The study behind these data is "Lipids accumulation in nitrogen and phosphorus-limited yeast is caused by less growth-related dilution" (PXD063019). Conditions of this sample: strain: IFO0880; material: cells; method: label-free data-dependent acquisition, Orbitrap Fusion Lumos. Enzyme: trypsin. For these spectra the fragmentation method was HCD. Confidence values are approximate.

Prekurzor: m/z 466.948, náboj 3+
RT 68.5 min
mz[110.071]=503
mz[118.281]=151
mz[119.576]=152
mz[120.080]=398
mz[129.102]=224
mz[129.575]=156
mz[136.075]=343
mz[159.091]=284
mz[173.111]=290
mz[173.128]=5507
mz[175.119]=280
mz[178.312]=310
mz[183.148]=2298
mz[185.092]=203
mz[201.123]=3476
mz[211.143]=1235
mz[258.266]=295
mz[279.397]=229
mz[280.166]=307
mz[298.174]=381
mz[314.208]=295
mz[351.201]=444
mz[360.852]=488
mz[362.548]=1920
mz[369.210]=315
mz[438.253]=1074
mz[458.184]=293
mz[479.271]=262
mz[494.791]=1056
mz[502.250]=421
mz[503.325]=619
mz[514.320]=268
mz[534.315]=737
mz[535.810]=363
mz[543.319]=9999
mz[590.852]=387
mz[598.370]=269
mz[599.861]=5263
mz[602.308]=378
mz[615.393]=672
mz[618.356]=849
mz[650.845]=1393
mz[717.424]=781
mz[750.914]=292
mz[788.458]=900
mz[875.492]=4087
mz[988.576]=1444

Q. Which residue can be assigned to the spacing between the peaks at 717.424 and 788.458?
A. The step is 71.034; alanine (A) has residue mass 71.037 and matches it.

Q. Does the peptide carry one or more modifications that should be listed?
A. Negative.

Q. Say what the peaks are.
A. y4 503.325; y5 +D 618.356; y6 +V 717.424; y7 +A 788.458; y8 +S 875.492; y8²⁺ 438.253; y9 +L 988.576; y9²⁺ 494.791; y10²⁺ +P 543.319; y10³⁺ 362.548; y11²⁺ +L 599.861; b2 +SL 201.123; b3 +L 314.208; y1-H2O 129.102; y10-H2O²⁺ 534.315; y11-H2O²⁺ 590.852; a2 173.128; internal LP-CO 183.148; internal LP 211.143; internal PLS-H2O 280.166; internal PLS 298.174; internal PLSA 369.210

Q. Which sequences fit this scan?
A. SLLPLSAVDSLRK, probability 99%